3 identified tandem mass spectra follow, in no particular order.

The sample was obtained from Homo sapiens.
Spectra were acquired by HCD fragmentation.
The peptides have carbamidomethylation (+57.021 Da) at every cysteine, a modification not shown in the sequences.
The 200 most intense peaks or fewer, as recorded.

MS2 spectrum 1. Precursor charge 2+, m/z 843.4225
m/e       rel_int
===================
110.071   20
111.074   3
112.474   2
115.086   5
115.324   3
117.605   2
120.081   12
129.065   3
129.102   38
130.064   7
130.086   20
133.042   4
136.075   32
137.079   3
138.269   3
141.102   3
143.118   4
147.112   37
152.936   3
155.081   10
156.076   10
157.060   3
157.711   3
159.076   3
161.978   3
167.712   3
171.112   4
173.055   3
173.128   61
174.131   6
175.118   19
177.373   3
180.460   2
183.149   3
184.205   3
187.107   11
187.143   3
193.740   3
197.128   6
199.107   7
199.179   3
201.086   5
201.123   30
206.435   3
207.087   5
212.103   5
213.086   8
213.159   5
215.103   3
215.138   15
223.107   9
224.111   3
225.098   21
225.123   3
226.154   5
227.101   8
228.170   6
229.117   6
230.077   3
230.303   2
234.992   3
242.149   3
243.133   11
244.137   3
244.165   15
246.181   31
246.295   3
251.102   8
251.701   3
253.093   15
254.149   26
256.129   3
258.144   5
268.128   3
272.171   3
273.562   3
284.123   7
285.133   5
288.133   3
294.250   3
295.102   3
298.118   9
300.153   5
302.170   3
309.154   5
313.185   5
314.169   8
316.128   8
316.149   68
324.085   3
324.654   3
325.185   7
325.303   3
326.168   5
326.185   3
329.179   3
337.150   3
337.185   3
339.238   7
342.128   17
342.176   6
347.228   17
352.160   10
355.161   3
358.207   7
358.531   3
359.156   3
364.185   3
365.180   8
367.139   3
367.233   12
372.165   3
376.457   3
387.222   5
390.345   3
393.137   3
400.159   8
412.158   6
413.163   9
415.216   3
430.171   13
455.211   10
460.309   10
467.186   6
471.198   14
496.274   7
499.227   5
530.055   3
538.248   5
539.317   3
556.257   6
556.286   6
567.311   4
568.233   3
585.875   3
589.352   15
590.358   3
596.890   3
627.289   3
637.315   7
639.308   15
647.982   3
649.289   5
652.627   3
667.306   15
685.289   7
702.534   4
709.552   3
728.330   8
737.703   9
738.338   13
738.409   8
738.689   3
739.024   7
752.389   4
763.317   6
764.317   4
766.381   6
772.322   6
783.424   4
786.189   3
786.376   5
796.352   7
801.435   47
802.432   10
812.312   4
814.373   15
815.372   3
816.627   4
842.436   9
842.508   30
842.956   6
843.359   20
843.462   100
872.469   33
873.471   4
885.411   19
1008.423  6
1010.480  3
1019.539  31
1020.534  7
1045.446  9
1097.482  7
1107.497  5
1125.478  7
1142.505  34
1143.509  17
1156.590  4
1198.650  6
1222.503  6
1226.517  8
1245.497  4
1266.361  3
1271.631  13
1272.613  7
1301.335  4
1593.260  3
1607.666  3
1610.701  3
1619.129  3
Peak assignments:
y1+ +K: 147.112
y2+ +V: 246.181
y3+ +T: 347.228
y4+ +L: 460.309
y5+ +E: 589.352
y7+ +PD: 801.435
y8+ +A: 872.469
y9+ +F: 1019.539
y10+ +H: 1156.590
y11+ +N(deam): 1271.631
b2+ +SL: 201.123
b3+ +D: 316.149
b4+ +V: 415.216
b6+ +N(deam)H: 667.306
b7+ +F: 814.373
b8+ +A: 885.411
b10+ +PD: 1097.482
b11+ +E: 1226.517
y1-H2O+: 129.102
y1-NH3+: 130.086
y2-H2O+: 228.170
y7-H2O+: 783.424
b6-H2O+: 649.289
b7-H2O+: 796.352
a2+: 173.128
a4+: 387.222
a6+: 639.308
a7+: 786.376
int DV-CO: 187.107
int LT-CO: 187.143
int LT-H2O: 197.128
int PD: 213.086
int DV: 215.103
int LT: 215.138
int N(deam)H-CO: 225.098
int EL-H2O: 225.123
int LD: 229.117
int EL: 243.133
int N(deam)H: 253.093
int APD: 284.123
int HF: 285.133
int PDE: 342.128
int VN(deam)H: 352.160
int N(deam)HF: 400.159
int APDE: 413.163
int PDEL: 455.211
int DVN(deam)H: 467.186
int N(deam)HFA: 471.198
int VN(deam)HF: 499.227
int PDELT: 556.257
H immonium: 110.071
F immonium: 120.081
H immonium isotope: 111.074
a2+ isotope: 174.131
int EL isotope: 244.137
y5+ isotope: 590.358
y7+ isotope: 802.432
b7+ isotope: 815.372
y8+ isotope: 873.471
y9+ isotope: 1020.534
Best match: SLDVN(deam)HFAPDELTVK 99%
Calculated monoisotopic mass: 1684.8308 Da
Order not shown by the fragments: S1-L2, P9-D10

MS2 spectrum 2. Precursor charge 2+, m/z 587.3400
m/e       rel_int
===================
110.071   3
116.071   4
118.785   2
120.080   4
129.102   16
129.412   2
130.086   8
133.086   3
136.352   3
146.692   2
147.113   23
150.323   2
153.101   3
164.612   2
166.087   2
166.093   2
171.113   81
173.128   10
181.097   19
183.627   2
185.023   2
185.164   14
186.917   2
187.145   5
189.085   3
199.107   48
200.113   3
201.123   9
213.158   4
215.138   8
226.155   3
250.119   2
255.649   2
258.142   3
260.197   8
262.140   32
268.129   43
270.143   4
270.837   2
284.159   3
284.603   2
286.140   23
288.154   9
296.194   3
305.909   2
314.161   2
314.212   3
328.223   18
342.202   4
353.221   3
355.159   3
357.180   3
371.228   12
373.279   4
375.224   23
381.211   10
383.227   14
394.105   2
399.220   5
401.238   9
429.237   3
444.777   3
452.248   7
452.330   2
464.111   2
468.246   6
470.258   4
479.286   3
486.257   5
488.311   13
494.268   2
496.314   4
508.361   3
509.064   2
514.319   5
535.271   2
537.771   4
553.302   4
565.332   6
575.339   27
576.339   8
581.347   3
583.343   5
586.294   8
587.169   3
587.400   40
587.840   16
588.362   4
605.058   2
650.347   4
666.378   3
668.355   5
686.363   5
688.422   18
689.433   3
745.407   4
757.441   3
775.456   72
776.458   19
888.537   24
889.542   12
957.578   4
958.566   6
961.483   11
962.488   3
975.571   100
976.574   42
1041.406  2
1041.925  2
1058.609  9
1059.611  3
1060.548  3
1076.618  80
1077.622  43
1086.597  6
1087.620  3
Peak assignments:
y1+ +K: 147.113
y2+ +D: 262.140
y3+ +L: 375.224
y4+ +L: 488.311
y5+ +S: 575.339
y6+ +L: 688.422
y7+ +S: 775.456
y8+ +I: 888.537
y8++: 444.777
y9+ +S: 975.571
y10+ +T: 1076.618
b2+ +PT: 199.107
b3+ +S: 286.140
b4+ +I: 399.220
b5+ +S: 486.257
y1-H2O+: 129.102
y1-NH3+: 130.086
y7-H2O+: 757.441
y9-H2O++: 479.286
y10-H2O+: 1058.609
b2-H2O+: 181.097
b3-H2O+: 268.129
b4-H2O+: 381.211
b5-H2O+: 468.246
b7-H2O+: 668.355
a2+: 171.113
a3+: 258.142
a4+: 371.228
int SI-CO: 173.128
int TS: 189.085
int SI: 201.123
int SIS-H2O: 270.143
int SIS: 288.154
int LLD: 342.202
int SISL: 401.238
int SLLD: 429.237
b2+ isotope: 200.113
y5+ isotope: 576.339
y7+ isotope: 776.458
y8+ isotope: 889.542
y9+ isotope: 976.574
y10-H2O+ isotope: 1059.611
y10+ isotope: 1077.622
Best match: PTSISLSLLDK 99%
Calculated monoisotopic mass: 1172.6653 Da
Order not shown by the fragments: none

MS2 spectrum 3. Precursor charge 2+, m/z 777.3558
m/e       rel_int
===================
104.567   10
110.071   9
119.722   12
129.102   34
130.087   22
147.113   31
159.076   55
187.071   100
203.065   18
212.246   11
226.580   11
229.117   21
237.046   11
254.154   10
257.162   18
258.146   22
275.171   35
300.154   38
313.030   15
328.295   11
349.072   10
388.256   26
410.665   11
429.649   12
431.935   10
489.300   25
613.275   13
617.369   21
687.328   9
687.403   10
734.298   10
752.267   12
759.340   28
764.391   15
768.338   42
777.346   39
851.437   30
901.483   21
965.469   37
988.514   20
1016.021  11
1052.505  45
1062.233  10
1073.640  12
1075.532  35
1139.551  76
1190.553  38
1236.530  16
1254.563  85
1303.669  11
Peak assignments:
y1+ +K: 147.113
y2+ +Q: 275.171
y3+ +I: 388.256
y4+ +T: 489.300
y5+ +Q: 617.369
y6+ +M(ox): 764.391
y7+ +S: 851.437
y8+ +N: 965.469
y9+ +S: 1052.505
y10+ +S: 1139.551
y11+ +D: 1254.563
b2+ +DA: 187.071
b3+ +L: 300.154
y1-H2O+: 129.102
y1-NH3+: 130.087
y2-H2O+: 257.162
y2-NH3+: 258.146
y10-CH4SO+: 1075.532
y11-H2O+: 1236.530
a2+: 159.076
int DS: 203.065
int LD: 229.117
Best match: DALDSSNSM(ox)QTIQK 99%
Calculated monoisotopic mass: 1552.7039 Da
Order not shown by the fragments: D1-A2